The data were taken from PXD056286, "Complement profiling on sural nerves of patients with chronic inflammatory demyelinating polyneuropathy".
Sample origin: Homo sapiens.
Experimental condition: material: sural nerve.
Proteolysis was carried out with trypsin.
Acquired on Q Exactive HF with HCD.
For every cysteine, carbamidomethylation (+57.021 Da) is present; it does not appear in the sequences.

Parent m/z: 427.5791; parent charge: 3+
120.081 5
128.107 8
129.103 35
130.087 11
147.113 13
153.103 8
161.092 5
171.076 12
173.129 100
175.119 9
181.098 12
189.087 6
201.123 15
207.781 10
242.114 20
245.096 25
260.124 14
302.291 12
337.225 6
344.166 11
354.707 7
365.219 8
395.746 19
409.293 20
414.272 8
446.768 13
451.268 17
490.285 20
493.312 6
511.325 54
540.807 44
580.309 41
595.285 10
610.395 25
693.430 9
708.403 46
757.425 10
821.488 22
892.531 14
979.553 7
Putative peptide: TVTSALKELYR
Certainty: 99%
Runners-up: none
Modifications: none; Elemental formula: C57H97N15O18; Calculated mass: 1279.7136 Da; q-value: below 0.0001; Protein: EH domain-containing protein 2 (EHD2, Q9NZN4); Location: 20-30; Measured neutral mass: 1279.715 Da
Assigned peaks: y1+ at 175.12; y3+ at 451.27; y4+ at 580.31; y5+ at 708.40; y5++ at 354.71; y6+ at 821.49; y7+ at 892.53; y7++ at 446.77; y8+ at 979.55; y8++ at 490.29; y9++ at 540.81; b2+ at 201.12; a2+ at 173.13; internal-TS-CO at 161.09; internal-TS-H2O at 171.08; internal-TS at 189.09; internal-TSA-H2O at 242.11; internal-TSA at 260.12